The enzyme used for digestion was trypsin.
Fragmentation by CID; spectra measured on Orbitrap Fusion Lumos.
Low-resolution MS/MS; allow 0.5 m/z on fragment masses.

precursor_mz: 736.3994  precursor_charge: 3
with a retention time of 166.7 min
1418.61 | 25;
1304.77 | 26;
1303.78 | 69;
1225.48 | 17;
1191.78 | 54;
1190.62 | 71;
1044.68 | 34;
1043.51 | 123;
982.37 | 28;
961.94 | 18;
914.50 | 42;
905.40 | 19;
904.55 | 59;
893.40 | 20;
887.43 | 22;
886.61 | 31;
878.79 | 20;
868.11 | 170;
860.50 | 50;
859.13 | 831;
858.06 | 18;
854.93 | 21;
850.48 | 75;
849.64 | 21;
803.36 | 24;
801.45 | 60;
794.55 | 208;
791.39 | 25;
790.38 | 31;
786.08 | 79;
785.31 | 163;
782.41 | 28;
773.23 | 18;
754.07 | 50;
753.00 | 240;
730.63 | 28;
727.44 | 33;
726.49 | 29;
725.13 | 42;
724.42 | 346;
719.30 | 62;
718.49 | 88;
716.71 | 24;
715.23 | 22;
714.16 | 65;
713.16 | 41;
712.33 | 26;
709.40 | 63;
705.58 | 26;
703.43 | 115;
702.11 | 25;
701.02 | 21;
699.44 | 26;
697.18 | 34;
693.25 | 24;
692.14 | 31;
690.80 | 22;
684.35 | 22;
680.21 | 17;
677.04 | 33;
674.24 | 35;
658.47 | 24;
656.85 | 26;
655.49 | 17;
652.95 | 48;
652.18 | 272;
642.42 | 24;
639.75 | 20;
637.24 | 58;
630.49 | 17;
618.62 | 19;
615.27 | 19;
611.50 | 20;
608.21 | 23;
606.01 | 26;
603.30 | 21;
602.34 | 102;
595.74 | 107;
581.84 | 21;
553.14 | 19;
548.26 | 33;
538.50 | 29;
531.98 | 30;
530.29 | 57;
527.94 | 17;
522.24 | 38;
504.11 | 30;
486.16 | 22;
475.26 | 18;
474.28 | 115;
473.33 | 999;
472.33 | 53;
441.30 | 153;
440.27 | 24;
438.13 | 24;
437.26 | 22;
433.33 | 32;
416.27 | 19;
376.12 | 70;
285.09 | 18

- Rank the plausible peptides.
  {"[TMT6plex]-DVDELLEFINSTEPK[TMT6plex]": "99%"}

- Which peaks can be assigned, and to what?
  {"y2": 473.33, "y2 isotope": 474.28, "b7^2+": 522.24, "b8^2+": 595.74, "y3": 602.34, "y3 isotope": 603.30, "b9^2+": 652.18, "y4": 703.43, "b10^2+": 709.40, "b11^2+": 753.00, "y5": 790.38, "b12-H2O^2+": 794.55, "b5": 801.45, "b13-H2O^2+": 859.13, "b13^2+": 868.11, "y6": 904.55, "y6 isotope": 905.40, "b6": 914.50, "b7": 1043.51, "b7 isotope": 1044.68, "b8": 1190.62, "b8 isotope": 1191.78, "b9": 1303.78, "b9 isotope": 1304.77}

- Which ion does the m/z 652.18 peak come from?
  For m/z 652.18, the assignment is b9^2+: the first 9 residues (DVDELLEFI), charge 2+.

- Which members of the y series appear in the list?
  y2, y3, y4, y5 and y6.